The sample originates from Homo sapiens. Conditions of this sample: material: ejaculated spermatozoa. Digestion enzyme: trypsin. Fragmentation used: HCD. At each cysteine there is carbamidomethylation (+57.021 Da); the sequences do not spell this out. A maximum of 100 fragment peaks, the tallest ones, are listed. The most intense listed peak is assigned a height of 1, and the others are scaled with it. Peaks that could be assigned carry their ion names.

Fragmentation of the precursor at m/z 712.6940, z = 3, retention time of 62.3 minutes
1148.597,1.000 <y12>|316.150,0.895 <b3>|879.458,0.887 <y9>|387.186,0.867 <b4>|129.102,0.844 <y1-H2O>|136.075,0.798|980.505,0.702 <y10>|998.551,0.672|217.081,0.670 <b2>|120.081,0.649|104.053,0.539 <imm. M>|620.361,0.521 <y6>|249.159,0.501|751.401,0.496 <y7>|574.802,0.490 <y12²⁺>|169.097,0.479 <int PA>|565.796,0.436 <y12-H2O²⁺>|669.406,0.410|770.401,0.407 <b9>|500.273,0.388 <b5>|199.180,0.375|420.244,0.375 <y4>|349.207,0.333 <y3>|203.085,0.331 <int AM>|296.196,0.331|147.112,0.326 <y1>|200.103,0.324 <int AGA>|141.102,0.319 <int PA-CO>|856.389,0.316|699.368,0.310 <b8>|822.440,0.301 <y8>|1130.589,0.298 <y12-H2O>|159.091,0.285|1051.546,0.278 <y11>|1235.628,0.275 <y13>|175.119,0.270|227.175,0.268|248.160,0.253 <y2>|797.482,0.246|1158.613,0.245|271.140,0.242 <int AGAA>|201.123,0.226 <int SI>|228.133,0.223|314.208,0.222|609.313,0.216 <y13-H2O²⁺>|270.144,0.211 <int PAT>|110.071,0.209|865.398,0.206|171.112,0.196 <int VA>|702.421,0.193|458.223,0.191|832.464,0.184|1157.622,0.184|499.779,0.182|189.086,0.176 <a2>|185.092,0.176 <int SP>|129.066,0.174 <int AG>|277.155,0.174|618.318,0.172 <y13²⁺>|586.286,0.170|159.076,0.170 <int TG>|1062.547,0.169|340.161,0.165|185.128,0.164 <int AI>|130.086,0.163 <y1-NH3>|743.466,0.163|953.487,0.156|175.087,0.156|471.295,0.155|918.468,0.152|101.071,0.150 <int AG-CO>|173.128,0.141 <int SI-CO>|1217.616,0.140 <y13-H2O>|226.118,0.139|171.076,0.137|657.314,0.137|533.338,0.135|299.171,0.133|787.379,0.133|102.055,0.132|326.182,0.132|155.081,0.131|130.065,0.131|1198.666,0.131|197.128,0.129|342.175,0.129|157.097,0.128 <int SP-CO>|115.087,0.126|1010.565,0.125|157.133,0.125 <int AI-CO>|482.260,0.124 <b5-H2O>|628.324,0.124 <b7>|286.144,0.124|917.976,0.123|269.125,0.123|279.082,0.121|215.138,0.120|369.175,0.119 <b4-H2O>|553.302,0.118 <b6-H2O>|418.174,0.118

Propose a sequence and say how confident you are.
TDVAIAGAAMSPATGAMSIATTK 99%

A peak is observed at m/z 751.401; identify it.
Ion y7 is the peak at m/z 751.401: the last 7 residues (MSIATTK), charge 1+.

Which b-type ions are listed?
b2, b3, b4, b5, b7, b8 and b9.

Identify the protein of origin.
Golgi-associated RAB2 interactor protein 3 (GARIN3, Q8TC56), residues 280 to 302.